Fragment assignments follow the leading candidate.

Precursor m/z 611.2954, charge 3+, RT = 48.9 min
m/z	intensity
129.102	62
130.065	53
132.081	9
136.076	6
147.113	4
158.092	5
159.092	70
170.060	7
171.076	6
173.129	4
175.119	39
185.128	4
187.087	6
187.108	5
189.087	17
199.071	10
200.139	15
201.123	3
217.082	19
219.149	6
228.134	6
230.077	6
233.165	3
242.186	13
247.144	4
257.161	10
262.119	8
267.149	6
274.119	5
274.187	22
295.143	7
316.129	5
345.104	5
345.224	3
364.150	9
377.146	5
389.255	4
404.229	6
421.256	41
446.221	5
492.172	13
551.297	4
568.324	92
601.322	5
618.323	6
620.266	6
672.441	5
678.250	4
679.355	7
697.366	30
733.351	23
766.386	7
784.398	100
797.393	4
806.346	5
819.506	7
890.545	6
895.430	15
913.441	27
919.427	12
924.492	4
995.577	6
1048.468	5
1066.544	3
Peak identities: 158.092 (y1-NH3), 159.092 (imm(W)), 175.119 (y1), 189.087 (int. ES-CO), 199.071 (int. ES-H2O), 217.082 (int. ES), 219.149 (int. FV-CO), 230.077 (int. ND), 242.186 (b2), 247.144 (int. FV), 257.161 (y2-NH3), 262.119 (int. FN), 267.149 (int. FF-CO), 274.187 (y2), 295.143 (int. FF), 316.129 (int. WE), 345.104 (int. NDD), 364.150 (int. SEF), 377.146 (int. FND), 389.255 (b3), 404.229 (y3-NH3), 421.256 (y3), 492.172 (int. FNDD), 551.297 (y4-NH3), 568.324 (y4), 618.323 (b5), 679.355 (y5-H2O), 697.366 (y5), 733.351 (b6), 766.386 (y6-H2O), 784.398 (y6), 895.430 (y7-H2O), 913.441 (y7), 919.427 (b7), 1048.468 (b8)
Interpretation: IKFNDDWESEFFVR (0.98)
Modifications: none
Backbone bonds with an ion: 11 of 13
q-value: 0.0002
Species: Acetivibrio thermocellus

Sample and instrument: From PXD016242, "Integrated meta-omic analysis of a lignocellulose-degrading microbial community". Sample details: organism: SEM1b microbial consortium (Ruminiclostridium thermocellum, Coprothermobacter proteolyticus, Methanothermobacter thermautotrophicus and others); material: cells from culture; medium: spruce cellulose medium; time: 23 h. The sample was digested using trypsin. The instrument in this experiment was Q Exactive; ions were fragmented by HCD.